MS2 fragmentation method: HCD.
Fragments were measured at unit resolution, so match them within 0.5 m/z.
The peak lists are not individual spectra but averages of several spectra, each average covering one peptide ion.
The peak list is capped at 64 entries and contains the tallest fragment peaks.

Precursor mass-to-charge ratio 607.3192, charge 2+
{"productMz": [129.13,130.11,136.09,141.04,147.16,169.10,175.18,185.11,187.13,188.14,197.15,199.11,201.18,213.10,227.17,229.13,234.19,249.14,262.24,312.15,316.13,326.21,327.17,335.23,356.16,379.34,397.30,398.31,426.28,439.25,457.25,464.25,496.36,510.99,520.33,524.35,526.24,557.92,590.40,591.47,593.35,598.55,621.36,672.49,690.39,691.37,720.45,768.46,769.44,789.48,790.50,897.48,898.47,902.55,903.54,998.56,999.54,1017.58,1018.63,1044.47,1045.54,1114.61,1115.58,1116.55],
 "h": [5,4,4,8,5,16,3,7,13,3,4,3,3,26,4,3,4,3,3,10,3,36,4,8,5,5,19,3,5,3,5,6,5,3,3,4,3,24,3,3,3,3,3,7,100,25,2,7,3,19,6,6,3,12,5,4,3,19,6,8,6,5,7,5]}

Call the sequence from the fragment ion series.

Converting the precursor at m/z 607.3192 (2+) to neutral mass gives 1212.624 Da.

Reading the y ions from the C-terminus, with water plus a proton (19.018) as the start:
y1 147.16: +128.14 = K/Q
y2 234.19: +87.03 = S
y3 335.23: +101.04 = T
y4 464.25: +129.02 = E
y5 593.35: +129.10 = E
y6 690.39: +97.04 = P
y7 789.48: +99.09 = V
y8 902.55: +113.07 = L/I
y9 1017.58: +115.03 = D
y10 1114.61: +97.03 = P
Taking the last y ion from MH+ leaves 99.02 = V

b ions in order from the N-terminus, measured from a proton (1.007):
b2 197.15: +196.14 = a gap, perhaps P + V
b3 312.15: +115.00 = D
b5 524.35: +212.20 = a gap, perhaps D + P, or L/I + V
b6 621.36: +97.01 = P

Matched to VPDLVPEETSK, 1212.624 Da calc. Note that the steps do not separate L from I or K from Q.

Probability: 0.99
Identified fragments: 129.13 (y1-H2O), 147.16 (y1), 169.10 (a2), 197.15 (b2), 234.19 (y2), 312.15 (b3), 335.23 (y3), 397.30 (a4), 464.25 (y4), 496.36 (a5), 524.35 (b5), 557.92 (y10²⁺), 593.35 (y5), 621.36 (b6), 690.39 (y6), 691.37 (y6 M+1), 789.48 (y7), 790.50 (y7 M+1), 902.55 (y8), 903.54 (y8 M+1), 1017.58 (y9), 1018.63 (y9 M+1), 1114.61 (y10)